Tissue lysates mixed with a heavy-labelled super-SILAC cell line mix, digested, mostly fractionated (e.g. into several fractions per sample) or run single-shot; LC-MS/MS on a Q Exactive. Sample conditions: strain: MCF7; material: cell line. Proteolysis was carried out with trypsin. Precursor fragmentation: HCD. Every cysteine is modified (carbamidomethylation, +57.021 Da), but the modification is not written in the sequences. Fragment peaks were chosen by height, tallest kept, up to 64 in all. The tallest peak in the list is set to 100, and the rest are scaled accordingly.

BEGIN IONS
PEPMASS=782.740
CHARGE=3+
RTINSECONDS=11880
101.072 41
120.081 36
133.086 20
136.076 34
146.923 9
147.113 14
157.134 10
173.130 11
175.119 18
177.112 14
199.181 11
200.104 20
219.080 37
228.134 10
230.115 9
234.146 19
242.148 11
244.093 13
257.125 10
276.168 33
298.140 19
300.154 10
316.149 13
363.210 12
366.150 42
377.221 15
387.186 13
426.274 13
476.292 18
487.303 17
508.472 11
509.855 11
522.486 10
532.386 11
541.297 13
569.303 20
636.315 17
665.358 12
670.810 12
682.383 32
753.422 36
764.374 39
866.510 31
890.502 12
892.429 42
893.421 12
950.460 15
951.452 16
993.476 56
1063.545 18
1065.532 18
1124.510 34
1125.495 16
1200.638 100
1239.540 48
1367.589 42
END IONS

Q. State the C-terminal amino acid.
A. R (arginine).

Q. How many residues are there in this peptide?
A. Peptide length = 20 residues.

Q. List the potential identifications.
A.
#1 AQQQLIALIQDMTQQCTVTR | secure, 99%

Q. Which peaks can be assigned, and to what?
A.
  101.072 imm(Q)
  175.119 y1
  200.104 b2
  230.115 int TQ
  242.148 int QL
  244.093 int QD
  257.125 int QQ
  276.168 y2
  426.274 int QLIA
  476.292 y4
  569.303 b5
  636.315 y5
  665.358 b6-17
  682.383 b6
  753.422 b7
  764.374 y6
  866.510 b8
  892.429 y7
  993.476 y8
  1065.532 y18-17^2
  1124.510 y9
  1239.540 y10
  1367.589 y11

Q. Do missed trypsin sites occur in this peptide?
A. None present.